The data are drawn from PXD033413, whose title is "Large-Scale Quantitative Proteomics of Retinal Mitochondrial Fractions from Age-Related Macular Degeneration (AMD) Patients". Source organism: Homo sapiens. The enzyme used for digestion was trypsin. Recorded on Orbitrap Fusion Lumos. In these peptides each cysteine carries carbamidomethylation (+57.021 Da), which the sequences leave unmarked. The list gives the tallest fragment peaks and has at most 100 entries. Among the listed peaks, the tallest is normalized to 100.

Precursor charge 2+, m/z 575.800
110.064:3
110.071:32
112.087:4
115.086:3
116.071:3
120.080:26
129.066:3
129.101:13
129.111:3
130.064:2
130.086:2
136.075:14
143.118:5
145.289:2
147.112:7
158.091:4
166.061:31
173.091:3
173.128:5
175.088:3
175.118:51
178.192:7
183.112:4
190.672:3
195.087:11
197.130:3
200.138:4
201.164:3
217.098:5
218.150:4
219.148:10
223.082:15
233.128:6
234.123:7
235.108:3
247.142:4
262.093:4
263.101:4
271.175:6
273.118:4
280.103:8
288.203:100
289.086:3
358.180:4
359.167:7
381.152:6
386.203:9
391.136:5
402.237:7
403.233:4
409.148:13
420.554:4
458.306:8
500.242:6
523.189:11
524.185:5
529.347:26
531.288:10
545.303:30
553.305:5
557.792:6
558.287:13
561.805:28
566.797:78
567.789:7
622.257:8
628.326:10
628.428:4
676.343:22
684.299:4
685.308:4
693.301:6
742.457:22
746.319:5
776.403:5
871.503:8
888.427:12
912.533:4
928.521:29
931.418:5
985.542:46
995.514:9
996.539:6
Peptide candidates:
1) [+27.9949]-HGGENVAAVLR (good, 90%)
Modifications: formylation on the N-terminus
Calculated monoisotopic mass: 1149.5891 Da
Share of listed intensity explained: 57%
Cleavages seen: 9 of 10
Fragment ions: 110.071 immonium H; 112.087 immonium R-NH3; 158.091 y1-NH3; 166.061 b1; 175.118 y1; 195.087 a2; 223.082 b2; 262.093 b3-H2O; 271.175 y2-NH3; 280.103 b3; 288.203 y2; 381.152 a4; 391.136 b4-H2O; 409.148 b4; 458.306 y4; 523.189 b5; 529.347 y5; 566.797 precursor-H2O(2+); 622.257 b6; 693.301 b7; 742.457 y7; 746.319 b8-H2O; 871.503 y8; 928.521 y9; 985.542 y10